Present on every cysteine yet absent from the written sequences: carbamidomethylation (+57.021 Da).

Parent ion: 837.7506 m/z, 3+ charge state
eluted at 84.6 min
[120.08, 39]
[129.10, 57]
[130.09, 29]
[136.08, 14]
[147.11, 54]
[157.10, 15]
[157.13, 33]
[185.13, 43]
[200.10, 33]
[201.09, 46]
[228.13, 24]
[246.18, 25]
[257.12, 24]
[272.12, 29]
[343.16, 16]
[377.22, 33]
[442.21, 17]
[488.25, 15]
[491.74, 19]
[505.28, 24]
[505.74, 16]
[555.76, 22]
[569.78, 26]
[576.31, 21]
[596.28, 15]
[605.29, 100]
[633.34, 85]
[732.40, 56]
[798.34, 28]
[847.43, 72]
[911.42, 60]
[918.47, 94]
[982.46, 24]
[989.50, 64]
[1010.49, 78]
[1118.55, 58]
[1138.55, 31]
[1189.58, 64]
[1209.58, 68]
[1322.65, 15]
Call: GVDSSSHQLVQALAEAADVGAQMVK, 99%
Modifications: none; Elemental formula: C105H175N31O38S; Calculated mass: 2510.2435 Da; Intensity explained: 90%; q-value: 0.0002; Protein match: Speckle targeted PIP5K1A-regulated poly(A) polymerase (Tut1, Q8R3F9); Position in protein: 141-165; Stretches of unproven order: G1-V2, S4-Q8
Ions assigned: y1 147.11 | y2 246.18 | y3 377.22 | y4 505.28 | y5 576.31 | y6 633.34 | y7 732.40 | y8 847.43 | y9 918.47 | y10 989.50 | y11 1118.55 | y12 1189.58 | b2 157.10 | b3 272.12 | b8 798.34 | b9 911.42 | b10 1010.49 | b10++ 505.74 | b11 1138.55 | b11++ 569.78 | b12 1209.58 | b12++ 605.29 | y1-NH3 130.09 | y4-NH3 488.25 | a2 129.10 | internal-AL-CO 157.13 | internal-AL 185.13 | internal-QA 200.10 | internal-AE 201.09 | internal-VQ 228.13 | internal-GAQ 257.12 | internal-AEAA 343.16

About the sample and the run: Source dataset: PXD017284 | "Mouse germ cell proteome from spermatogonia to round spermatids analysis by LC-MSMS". The sample was prepared from Mus musculus. The sample: material: male germ cells; fraction: fraction 3. The proteins had been digested by trypsin. Mass spectrometer Q Exactive HF, fragmentation HCD.